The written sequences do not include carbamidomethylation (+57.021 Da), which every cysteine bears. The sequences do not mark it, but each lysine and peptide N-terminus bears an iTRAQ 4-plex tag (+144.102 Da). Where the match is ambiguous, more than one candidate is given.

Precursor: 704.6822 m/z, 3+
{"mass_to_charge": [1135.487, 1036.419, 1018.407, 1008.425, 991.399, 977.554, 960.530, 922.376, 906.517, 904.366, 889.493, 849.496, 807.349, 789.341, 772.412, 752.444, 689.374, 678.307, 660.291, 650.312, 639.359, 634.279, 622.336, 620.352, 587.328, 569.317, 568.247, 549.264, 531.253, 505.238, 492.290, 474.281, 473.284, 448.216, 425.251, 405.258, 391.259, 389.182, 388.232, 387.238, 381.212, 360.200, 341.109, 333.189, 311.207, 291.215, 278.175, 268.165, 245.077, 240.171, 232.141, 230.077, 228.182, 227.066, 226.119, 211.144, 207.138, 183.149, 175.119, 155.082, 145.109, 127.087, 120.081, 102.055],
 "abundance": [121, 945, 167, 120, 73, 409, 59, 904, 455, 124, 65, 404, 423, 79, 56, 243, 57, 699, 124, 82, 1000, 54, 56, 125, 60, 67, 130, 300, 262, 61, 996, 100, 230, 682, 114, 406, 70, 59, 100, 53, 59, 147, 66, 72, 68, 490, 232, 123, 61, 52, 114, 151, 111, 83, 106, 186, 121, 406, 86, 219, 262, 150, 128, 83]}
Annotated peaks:
Imm-E	102.055
Imm-F	120.081
internal GP-CO	127.087
tag ion	145.109
internal GP	155.082
internal PL-CO	183.149
internal PL	211.144
internal AGP	226.119
internal ED-H2O	227.066
internal DN	230.077
b1	232.141
internal ED	245.077
internal GPL	268.165
y1	291.215
b2	333.189
y2-NH3	388.232
y2	405.258
y6^2	425.251
b3	448.216
y3-H2O	474.281
y3	492.290
b4-H2O	531.253
b4	549.264
y10-NH3^2	587.328
y4-NH3	622.336
y4	639.359
a5	650.312
b5-H2O	660.291
b5	678.307
y5	752.444
b6-H2O	789.341
b6	807.349
y6	849.496
y7-NH3	889.493
b7-H2O	904.366
y7	906.517
b7	922.376
y8-NH3	960.530
y8	977.554
a8	1008.425
b8-H2O	1018.407
b8	1036.419
b9	1135.487
Sequence: STDTEEDNVAGPLFSNK
Probability correct: 0.99
Alternatives: none close
PTMs: only the fixed ones
Chemical formula: C84[13C]6H142N22[15N]2O34
Error: -0.7 ppm
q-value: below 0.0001
From protein: Calcium-binding tyrosine phosphorylation-regulated protein (Cabyr, Q9D424)
Observed mass: 2111.025 Da
Residues whose order the peaks leave open: none

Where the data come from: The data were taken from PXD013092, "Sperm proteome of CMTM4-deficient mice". organism=Mus musculus. Conditions of this sample: material: sperm; itraq mix: Cmtm4 knockout and wild type. The digest was prepared with trypsin. Analysis was carried out on Q Exactive.